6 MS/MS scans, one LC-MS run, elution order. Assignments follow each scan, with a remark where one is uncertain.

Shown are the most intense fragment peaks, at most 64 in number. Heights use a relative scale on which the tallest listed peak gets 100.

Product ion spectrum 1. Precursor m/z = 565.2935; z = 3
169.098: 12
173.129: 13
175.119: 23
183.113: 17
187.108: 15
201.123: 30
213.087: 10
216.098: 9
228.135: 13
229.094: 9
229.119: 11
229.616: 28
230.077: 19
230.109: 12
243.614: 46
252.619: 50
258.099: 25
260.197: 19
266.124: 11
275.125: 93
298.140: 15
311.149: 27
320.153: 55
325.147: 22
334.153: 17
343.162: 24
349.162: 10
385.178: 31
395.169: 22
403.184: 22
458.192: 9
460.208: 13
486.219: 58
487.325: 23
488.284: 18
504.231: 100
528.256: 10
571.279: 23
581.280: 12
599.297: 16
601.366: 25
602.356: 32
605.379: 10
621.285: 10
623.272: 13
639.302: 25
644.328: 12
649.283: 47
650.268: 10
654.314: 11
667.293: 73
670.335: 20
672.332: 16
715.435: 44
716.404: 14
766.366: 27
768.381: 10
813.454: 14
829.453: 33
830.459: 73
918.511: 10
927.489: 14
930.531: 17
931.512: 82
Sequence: (+57.02)-VHFSAAPGGPDLAELR (25%); VH(+57.02)FSAAPGGPDLAELR (10%)
Annotation for the first candidate: 175.119 [y1]; 488.284 [y4]; 528.256 [b4]; 581.280 [b5-H2O]; 599.297 [b5]; 601.366 [y5]; 670.335 [b6]; 716.404 [y6]; 813.454 [y7]; 927.489 [y9]

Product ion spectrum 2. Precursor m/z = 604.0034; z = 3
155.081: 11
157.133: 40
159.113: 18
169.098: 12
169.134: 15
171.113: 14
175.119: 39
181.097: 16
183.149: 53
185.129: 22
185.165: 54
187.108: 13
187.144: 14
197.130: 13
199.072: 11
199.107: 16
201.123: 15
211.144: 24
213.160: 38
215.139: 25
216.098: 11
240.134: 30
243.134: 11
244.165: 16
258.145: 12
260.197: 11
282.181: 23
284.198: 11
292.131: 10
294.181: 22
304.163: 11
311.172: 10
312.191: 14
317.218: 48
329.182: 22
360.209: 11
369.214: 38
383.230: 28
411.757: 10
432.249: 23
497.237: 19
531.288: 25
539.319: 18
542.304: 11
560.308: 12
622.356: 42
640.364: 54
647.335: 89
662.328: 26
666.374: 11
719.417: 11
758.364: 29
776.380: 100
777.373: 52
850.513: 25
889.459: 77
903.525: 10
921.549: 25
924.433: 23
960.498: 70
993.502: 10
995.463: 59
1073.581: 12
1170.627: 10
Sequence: EKPTLAPIALESQN(+0.98)GLK (99%)
Mods: deamidation on N14 | Theoretical neutral mass: 1808.9884 Da | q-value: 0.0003
Annotation: 157.133 [internal LA-CO]; 159.113 [y3++]; 169.098 [b3-H2O++]; 171.113 [internal GL]; 181.097 [internal PT-H2O]; 183.149 [internal PI-CO]; 185.129 [internal LA]; 187.144 [internal TL-CO]; 197.130 [internal TL-H2O]; 199.107 [internal PT]; 211.144 [internal PI]; 215.139 [internal TL]; 216.098 [internal SQ]; 240.134 [b2-H2O]; 243.134 [internal LE]; 258.145 [b2]; 260.197 [y2]; 282.181 [internal LAP]; 294.181 [internal PTL-H2O]; 312.191 [internal PTL]; 317.218 [y3]; 360.209 [b7-H2O++]; 369.214 [b7++]; 383.230 [internal PTLA]; 432.249 [y4]; 560.308 [y5]; 622.356 [b6-H2O]; 640.364 [b6]; 647.335 [y6]; 719.417 [b7-H2O]; 758.364 [y7-H2O]; 776.380 [y7]; 850.513 [b8]; 889.459 [y8]; 903.525 [b9-H2O]; 921.549 [b9]; 960.498 [y9]; 1073.581 [y10]; 1170.627 [y11]

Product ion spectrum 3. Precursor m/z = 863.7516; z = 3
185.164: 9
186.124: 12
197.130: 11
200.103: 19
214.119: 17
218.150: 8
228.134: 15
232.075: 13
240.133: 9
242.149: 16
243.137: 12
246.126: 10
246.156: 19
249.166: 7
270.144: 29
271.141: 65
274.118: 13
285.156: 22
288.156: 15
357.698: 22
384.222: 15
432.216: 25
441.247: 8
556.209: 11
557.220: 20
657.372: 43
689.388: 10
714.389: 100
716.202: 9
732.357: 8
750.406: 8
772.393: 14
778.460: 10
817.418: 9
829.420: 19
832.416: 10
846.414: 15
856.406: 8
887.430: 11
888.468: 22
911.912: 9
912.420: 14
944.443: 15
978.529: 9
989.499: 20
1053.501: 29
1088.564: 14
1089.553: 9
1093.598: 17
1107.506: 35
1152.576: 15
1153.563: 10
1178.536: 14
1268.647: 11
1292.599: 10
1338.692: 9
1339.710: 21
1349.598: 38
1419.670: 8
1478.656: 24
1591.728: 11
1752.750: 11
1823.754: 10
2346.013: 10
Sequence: AAQLGLNVAC(+57.02)LEGNAYDDPK(+57.02)GEAR (70%)
Annotation: 186.124 [internal NV-CO]; 200.103 [internal AQ]; 214.119 [internal NV]; 228.134 [internal LN]; 232.075 [internal AC(+57.02)]; 242.149 [internal QL]; 246.156 [y2]; 271.141 [b3]; 285.156 [internal GLN]; 357.698 [y6++]; 384.222 [b4]; 432.216 [y4]; 441.247 [b5]; 714.389 [y6]; 750.406 [b8-NH3]; 829.420 [y7]; 911.912 [y16++]; 912.420 [y16++ isotope]; 944.443 [y8]; 1093.598 [b11-H2O]; 1107.506 [y9]; 1178.536 [y10]; 1292.599 [y11]; 1349.598 [y12]; 1478.656 [y13]; 1591.728 [y14]

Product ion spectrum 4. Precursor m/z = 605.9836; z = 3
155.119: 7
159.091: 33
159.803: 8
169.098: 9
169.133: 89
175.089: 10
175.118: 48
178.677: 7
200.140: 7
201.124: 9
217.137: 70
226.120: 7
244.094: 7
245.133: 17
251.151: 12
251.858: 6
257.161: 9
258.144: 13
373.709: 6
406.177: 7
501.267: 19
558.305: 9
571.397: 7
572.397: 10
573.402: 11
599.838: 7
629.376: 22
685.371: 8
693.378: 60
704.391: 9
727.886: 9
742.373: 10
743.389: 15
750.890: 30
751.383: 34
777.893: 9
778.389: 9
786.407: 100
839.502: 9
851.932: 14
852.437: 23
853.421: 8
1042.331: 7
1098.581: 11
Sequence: LMAN(+0.98)GNVC(+57.02)VARPPLFR (90%)
Mods: deamidation on N4 and carbamidomethylation on C8 | Theoretical neutral mass: 1814.9284 Da | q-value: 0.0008
Annotation: 175.118 [y1]; 217.137 [a2]; 244.094 [internal AN(+0.98)G]; 245.133 [b2]; 558.305 [y9++]; 629.376 [y5]; 693.378 [y12++]; 742.373 [y13-NH3++]; 750.890 [y13++]; 777.893 [y14-NH3++]; 778.389 [y14-NH3++ isotope]; 786.407 [y14++]; 851.932 [y15++]; 852.437 [y15++ isotope]; 1098.581 [y9-NH3]

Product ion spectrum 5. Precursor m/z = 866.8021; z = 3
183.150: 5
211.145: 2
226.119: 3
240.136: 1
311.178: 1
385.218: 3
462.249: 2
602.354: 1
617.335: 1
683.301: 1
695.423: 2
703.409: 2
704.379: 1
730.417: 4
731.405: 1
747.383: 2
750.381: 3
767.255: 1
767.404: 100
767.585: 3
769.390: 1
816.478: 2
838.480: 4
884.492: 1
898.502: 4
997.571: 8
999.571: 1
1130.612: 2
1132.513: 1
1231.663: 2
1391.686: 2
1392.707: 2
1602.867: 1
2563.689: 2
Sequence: KPIYDIPAVPIC(+57.02)TGQELTDNLLK (90%)
Mods: carbamidomethylation on C12 | Theoretical neutral mass: 2597.3775 Da | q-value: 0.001
Annotation: 602.354 [y5]; 617.335 [b5]; 703.409 [y6]; 730.417 [b6]; 816.478 [y7]; 898.502 [b8]; 997.571 [b9]; 1130.612 [y10]; 1231.663 [y11]; 1391.686 [y12]

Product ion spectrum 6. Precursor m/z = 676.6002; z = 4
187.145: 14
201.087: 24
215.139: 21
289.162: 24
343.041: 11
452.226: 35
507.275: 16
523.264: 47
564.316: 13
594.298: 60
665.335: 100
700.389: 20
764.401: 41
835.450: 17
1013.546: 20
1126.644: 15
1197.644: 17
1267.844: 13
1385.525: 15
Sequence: LAC(+57.02)VK(+57.02)AIAELAEAELNDAVAAAYGGR (30%); (+57.02)-LAC(+57.02)VKAIAELAEAELNDAVAAAYGGR (5%)
Annotation for the first candidate: 201.087 [internal AE]; 289.162 [y3]; 452.226 [y4]; 507.275 [b9++]; 523.264 [y5]; 594.298 [y6]; 665.335 [y7]; 700.389 [b6]; 764.401 [y8]; 835.450 [y9]; 1013.546 [b9]; 1126.644 [b10]

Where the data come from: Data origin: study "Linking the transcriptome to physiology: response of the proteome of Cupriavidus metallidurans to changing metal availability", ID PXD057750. The sample comes from Cupriavidus metallidurans CH34. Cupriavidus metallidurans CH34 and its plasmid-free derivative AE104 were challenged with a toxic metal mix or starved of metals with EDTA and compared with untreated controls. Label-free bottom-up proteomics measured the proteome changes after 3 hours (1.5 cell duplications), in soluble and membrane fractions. Ultrasonication, ultracentrifugation into soluble and membrane fractions, SP3 digestion with trypsin/Lys-C, C18 cleanup; 180 min nanoLC gradient, Orbitrap Exploris 480 with FAIMS, label-free. The sample: medium: Tris-buffered mineral salt medium with sodium gluconate. The proteins underwent trypsin digestion. The fragmentation method was HCD, and the measurements were made on Orbitrap Exploris 480.